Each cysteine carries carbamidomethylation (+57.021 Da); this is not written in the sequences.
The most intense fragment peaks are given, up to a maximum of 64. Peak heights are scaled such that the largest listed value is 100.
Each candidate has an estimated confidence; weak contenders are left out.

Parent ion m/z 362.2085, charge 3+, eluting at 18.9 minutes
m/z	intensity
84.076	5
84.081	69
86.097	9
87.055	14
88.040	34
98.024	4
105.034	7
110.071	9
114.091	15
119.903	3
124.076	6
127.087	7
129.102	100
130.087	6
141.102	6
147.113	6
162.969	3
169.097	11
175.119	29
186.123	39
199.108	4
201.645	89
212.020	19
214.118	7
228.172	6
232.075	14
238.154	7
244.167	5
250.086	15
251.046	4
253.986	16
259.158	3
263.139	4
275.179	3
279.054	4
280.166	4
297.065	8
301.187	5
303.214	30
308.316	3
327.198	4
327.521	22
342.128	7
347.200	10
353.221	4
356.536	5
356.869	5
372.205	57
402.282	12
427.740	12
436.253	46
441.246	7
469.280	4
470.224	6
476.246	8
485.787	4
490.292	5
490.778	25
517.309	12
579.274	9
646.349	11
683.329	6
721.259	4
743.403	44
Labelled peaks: 175.119 y1 +R | 303.214 y2 +K | 402.282 y3 +V | 201.645 y3++ | 517.309 y4 +D | 259.158 y4++ | 646.349 y5 +E | 743.403 y6 +P | 372.205 y6++ | 436.253 y7++ +K | 485.787 y8++ +V | 214.118 b2 +NV | 683.329 b6 | 427.740 y7-NH3++ | 87.055 a1 | 186.123 a2 | 356.536 parent-NH3+++ | 228.172 int. VK | 342.128 int. PED | 470.224 int. KPED | 84.081 imm. K-NH3 | 88.040 imm. D | 356.869 parent-NH3+++ iso1
Likeliest peptide: NVKPEDVKR [0.99]
PTMs: none; Formula: C46H81N15O15; Monoisotopic mass: 1083.6037 Da; Precursor mass error: +0.0 ppm; Bond coverage: 8 of 8; From protein: Mitochondrial-processing peptidase subunit alpha (PMPCA, Q10713); Protein's organism: Homo sapiens; Observed mass: 1083.604 Da

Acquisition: Organisms in this study: Homo sapiens and Mus musculus. Protein cleavage by trypsin. The instrument in this experiment was Q Exactive.